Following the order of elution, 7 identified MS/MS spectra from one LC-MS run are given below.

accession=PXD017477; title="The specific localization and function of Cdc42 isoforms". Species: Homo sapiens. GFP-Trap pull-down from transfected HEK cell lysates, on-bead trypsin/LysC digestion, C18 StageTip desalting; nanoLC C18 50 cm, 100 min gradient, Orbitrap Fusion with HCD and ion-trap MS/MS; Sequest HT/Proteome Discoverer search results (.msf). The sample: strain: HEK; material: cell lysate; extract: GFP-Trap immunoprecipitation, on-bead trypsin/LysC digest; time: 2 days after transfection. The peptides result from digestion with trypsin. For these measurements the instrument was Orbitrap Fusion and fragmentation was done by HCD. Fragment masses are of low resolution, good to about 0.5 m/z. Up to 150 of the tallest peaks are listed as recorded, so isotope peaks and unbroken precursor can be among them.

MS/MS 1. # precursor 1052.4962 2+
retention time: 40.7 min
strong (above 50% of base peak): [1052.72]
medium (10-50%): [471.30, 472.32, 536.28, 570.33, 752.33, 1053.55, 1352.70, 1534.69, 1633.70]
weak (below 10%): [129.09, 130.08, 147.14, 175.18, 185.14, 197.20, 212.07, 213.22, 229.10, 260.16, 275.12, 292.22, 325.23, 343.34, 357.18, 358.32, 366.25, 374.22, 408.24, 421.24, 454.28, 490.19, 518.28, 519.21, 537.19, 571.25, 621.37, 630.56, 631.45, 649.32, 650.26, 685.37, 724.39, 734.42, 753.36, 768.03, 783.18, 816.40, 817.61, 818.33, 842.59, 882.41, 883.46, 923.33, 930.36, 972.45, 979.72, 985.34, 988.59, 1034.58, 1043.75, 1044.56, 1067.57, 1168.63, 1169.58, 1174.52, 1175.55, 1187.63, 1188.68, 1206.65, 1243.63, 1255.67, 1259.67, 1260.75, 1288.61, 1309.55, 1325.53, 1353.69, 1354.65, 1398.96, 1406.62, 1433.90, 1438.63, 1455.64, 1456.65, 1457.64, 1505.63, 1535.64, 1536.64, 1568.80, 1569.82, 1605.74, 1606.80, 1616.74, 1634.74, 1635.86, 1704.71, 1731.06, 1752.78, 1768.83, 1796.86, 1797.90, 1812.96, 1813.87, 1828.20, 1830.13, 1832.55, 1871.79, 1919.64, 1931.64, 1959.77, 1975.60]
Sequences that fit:
- KYEDICPSTHNMDVPNIK | 0.90
Peak identities:
y1: 147.14
y2: 260.16
y3: 374.22
y4: 471.30
y5: 570.33
y6: 685.37
y7: 816.40
y8: 930.36
y9: 1067.57
y10: 1168.63
y11: 1255.67
y12: 1352.70
y13: 1455.64
y14: 1568.80
y15(2+): 842.59
y17(2+): 988.59
b2: 292.22
b3: 421.24
b4: 536.28
b5: 649.32
b6: 752.33
b10: 1174.52
b11: 1288.61
b13: 1534.69
b13(2+): 768.03
b14: 1633.70
b14(2+): 817.61
y1-H2O: 129.09
y3-NH3: 357.18
y4-NH3: 454.28
y13-NH3: 1438.63
b2-NH3: 275.12
b4-H2O: 518.28
b6-H2O: 734.42
b14-NH3: 1616.74
a5: 621.37
a6: 724.39
a14: 1605.74
b17(2+) or y17-H2O(2+): 979.72
precursor-H2O(2+): 1043.75
y4 isotope: 472.32
b4 isotope: 537.19
y5 isotope: 571.25
b5 isotope: 650.26
b6 isotope: 753.36
y10 isotope: 1169.58
b10 isotope: 1175.55
y12 isotope: 1353.69
y13 isotope: 1456.65
b13 isotope: 1535.64
y14 isotope: 1569.82
b14 isotope: 1634.74

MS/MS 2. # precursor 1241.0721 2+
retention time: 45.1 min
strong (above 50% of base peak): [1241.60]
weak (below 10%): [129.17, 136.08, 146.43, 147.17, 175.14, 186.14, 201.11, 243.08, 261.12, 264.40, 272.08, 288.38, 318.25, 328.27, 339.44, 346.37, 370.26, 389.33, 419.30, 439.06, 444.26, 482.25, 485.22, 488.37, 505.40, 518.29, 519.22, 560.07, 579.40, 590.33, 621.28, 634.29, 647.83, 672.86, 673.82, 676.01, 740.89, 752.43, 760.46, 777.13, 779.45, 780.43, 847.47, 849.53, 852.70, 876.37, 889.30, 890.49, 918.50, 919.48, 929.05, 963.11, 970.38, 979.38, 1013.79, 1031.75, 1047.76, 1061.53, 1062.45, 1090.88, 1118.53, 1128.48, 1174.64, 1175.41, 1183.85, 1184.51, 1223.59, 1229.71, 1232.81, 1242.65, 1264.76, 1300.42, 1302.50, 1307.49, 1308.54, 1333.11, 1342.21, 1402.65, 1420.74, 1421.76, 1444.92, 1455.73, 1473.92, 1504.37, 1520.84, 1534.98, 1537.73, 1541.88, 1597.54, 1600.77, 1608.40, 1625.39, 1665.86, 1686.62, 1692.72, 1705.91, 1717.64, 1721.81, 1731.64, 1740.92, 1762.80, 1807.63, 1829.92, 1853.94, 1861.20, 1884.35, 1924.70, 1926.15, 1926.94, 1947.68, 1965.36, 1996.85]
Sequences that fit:
- DFTVSAMHGDMDQKERDVIMR | 0.99
Matched intensity: 13%
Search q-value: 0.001
Peak identities:
y1: 175.14
y3: 419.30
y4: 518.29
y7: 918.50
y9: 1174.64
y11: 1420.74
y20(2+): 1183.85
b6: 621.28
b7: 752.43
b8: 889.30
b10: 1061.53
b12: 1307.49
b15: 1692.72
y11-H2O: 1402.65
y4 isotope: 519.22
b8 isotope: 890.49
b10 isotope: 1062.45
b12 isotope: 1308.54
y11 isotope: 1421.76

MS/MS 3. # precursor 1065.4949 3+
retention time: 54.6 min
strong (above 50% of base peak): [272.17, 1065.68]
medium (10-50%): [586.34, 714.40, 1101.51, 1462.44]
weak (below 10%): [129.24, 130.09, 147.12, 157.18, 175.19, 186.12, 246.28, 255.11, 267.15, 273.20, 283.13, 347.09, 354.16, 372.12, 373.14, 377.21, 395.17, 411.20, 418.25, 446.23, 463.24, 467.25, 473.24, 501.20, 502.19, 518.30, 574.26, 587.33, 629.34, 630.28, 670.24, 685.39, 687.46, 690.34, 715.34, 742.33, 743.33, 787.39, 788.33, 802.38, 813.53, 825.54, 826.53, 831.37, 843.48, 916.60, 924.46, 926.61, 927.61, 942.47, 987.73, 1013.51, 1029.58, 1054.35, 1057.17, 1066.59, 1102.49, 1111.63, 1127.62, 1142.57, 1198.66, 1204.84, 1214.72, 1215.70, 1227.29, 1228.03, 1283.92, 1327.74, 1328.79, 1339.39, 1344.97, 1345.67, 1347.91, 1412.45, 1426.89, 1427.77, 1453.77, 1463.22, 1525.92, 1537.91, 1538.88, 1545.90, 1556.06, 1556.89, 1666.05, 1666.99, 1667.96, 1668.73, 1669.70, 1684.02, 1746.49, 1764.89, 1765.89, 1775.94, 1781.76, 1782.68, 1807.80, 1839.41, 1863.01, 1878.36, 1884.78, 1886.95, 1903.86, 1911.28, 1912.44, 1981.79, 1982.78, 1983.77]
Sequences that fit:
- AYHEQLTVAEITNACFEPANQM[+15.9949]VKCDPR | 0.90
Peak identities:
y1: 175.19
y2: 272.17
y22(2+): 1227.29
y24(2+): 1347.91
y25(2+): 1412.45
y26(3+): 987.73
b3: 372.12
b4: 501.20
b5: 629.34
b6: 742.33
b7: 843.48
b8: 942.47
b9: 1013.51
b10: 1142.57
b20(2+): 1101.51
b26(2+): 1462.44
b3-H2O: 354.16
b8-H2O: 924.46
a6: 714.40
b3 isotope: 373.14
b4 isotope: 502.19
b5 isotope: 630.28
b6 isotope: 743.33

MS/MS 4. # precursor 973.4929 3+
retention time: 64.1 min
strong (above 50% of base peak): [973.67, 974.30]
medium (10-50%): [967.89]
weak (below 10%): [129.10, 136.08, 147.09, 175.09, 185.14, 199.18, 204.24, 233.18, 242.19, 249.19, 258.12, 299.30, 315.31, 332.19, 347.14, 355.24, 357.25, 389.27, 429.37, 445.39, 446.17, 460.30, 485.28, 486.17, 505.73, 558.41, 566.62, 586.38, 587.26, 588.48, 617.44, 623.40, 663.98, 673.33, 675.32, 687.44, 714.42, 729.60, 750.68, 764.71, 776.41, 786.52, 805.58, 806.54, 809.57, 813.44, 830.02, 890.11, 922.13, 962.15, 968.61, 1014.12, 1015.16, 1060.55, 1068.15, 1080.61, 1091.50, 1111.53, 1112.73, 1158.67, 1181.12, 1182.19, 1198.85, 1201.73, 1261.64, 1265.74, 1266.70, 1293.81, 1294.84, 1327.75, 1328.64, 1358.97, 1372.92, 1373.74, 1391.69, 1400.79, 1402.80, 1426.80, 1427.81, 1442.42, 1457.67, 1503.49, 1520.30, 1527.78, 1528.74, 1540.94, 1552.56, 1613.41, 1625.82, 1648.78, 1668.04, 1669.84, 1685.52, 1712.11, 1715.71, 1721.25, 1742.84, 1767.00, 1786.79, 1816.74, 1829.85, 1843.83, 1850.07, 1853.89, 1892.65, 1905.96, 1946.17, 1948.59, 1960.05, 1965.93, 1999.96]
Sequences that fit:
- KFIQENIFGICPHMTEDNKDLIQGK | 0.90
Peak identities:
y1: 147.09
y2: 204.24
y3: 332.19
y4: 445.39
y5: 558.41
y6: 673.33
y12: 1391.69
y13: 1528.74
y14: 1625.82
y14(2+): 813.44
y21(2+): 1201.73
y22(2+): 1265.74
b3: 389.27
b11: 1293.81
b13: 1527.78
b14(2+): 830.02
b20(2+): 1181.12
y1-H2O: 129.10
b2-H2O: 258.12
b9-NH3: 1060.55
precursor-H2O(3+): 967.89
b11 isotope: 1294.84

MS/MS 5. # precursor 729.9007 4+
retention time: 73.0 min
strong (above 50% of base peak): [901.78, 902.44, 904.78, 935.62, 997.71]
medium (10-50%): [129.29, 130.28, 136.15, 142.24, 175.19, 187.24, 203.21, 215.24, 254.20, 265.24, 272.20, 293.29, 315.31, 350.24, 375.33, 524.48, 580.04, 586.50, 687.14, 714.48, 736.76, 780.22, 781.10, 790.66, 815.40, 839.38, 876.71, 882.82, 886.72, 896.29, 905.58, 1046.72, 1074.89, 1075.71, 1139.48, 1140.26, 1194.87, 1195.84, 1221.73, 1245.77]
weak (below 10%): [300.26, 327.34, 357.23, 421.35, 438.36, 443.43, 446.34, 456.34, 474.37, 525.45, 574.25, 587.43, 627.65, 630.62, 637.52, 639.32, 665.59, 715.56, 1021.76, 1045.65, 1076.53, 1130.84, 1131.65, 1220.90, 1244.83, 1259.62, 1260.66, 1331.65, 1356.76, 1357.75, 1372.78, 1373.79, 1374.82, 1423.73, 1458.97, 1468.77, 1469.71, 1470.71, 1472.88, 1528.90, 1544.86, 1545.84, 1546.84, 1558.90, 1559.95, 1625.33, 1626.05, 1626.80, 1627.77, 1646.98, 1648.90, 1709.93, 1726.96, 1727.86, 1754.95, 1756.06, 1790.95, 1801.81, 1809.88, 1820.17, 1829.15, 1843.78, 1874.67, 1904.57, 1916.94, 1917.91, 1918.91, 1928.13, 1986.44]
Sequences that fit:
- LTGMAFRVPTANVSVVDLTCRLEKPAK | 0.90
Peak identities:
y3: 315.31
y4: 443.43
y7(2+): 421.35
y9: 1045.65
y10(2+): 580.04
y11(2+): 637.52
y12: 1372.78
y12(2+): 687.14
y13(2+): 736.76
y14(2+): 780.22
y16(2+): 886.72
y22(3+): 815.40
y24(3+): 882.82
y25(3+): 901.78
y26(3+): 935.62
b2: 215.24
b3: 272.20
b5: 474.37
b8: 876.71
b10: 1074.89
b12: 1259.62
b12(2+): 630.62
y1-H2O: 129.29
y1-NH3: 130.28
b3-H2O: 254.20
b5-H2O: 456.34
a2: 187.24
a4: 375.33
a5: 446.34
a10: 1046.72
y20(3+) or b14-H2O(2+): 714.48
y12 isotope: 1373.79

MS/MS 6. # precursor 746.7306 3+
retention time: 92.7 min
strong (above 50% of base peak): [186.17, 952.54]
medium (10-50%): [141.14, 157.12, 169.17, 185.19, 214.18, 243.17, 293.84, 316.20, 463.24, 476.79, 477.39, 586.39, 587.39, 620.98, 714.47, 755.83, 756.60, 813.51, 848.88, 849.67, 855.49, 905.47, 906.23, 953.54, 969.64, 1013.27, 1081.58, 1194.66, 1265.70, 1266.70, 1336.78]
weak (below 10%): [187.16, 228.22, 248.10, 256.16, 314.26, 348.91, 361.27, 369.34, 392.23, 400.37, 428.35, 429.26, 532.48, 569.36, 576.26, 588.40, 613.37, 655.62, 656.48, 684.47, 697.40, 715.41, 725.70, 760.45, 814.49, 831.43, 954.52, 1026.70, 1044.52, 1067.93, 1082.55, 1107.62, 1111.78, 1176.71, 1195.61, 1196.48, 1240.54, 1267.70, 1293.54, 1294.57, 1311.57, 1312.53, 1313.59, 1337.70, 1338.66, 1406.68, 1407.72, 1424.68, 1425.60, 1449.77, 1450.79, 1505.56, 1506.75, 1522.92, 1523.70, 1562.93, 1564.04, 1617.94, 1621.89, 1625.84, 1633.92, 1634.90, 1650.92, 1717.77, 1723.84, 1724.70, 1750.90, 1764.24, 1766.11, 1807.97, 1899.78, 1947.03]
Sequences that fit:
- NVFDEAILAALEPPETQPKR | 0.99
Matched intensity: 47%
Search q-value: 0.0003
Peak identities:
y3: 400.37
y7: 855.49
y7(2+): 428.35
y8: 952.54
y8(2+): 476.79
y9: 1081.58
y10: 1194.66
y11: 1265.70
y12: 1336.78
y13: 1449.77
y13(2+): 725.70
y14: 1562.93
y15: 1633.92
y18(2+): 1013.27
b2: 214.18
b3: 361.27
b10: 1044.52
y1-H2O: 157.12
a2: 186.17
y17-H2O(3+) or y17-NH3(3+): 620.98
y8 isotope: 953.54
y9 isotope: 1082.55
y10 isotope: 1195.61
y11 isotope: 1266.70
y12 isotope: 1337.70
y13 isotope: 1450.79
y14 isotope: 1564.04
y15 isotope: 1634.90

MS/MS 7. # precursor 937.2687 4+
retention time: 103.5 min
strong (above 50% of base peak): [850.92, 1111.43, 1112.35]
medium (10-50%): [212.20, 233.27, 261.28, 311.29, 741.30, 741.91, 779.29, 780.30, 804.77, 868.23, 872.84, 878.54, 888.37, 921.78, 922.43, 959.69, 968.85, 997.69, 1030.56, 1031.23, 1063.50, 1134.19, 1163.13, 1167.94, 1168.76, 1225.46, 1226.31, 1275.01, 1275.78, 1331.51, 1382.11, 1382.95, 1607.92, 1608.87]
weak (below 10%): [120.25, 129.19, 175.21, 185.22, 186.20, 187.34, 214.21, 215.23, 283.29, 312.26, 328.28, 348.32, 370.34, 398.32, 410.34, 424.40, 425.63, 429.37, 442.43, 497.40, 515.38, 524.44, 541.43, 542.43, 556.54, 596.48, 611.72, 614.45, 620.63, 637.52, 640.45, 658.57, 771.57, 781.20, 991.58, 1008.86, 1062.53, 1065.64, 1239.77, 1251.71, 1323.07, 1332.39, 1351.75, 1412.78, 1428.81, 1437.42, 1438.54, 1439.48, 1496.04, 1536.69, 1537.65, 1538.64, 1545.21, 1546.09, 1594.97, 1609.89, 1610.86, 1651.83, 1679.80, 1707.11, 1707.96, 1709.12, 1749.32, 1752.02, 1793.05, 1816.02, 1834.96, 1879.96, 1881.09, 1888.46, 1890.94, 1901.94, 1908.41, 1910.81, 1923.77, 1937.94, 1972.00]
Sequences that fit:
- IFSPNVVNLTLVDLPGMTKVPVGDQPKDIELQIR | 0.99
Matched intensity: 44%
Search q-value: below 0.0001
Peak identities:
y1: 175.21
y6: 771.57
y9(2+): 556.54
y10: 1239.77
y10(2+): 620.63
y14: 1607.92
y14(2+): 804.77
y17(2+): 968.85
y19(2+): 1062.53
y20(3+): 741.30
y21(2+): 1167.94
y22(2+): 1225.46
y23(2+): 1275.01
y24(2+): 1331.51
y25(2+): 1382.11
y25(3+): 921.78
y26(2+): 1438.54
y29(3+): 1063.50
b2: 261.28
b3: 348.32
b13: 1412.78
y3-H2O: 398.32
a2: 233.27
y5 or b6: 658.57
y17-H2O(2+) or y26(3+): 959.69
y27(3+) or y8-NH3: 997.69
y28(3+) or b29(3+): 1030.56
y20(2+) or y9: 1111.43
imm(F): 120.25
y14 isotope: 1608.87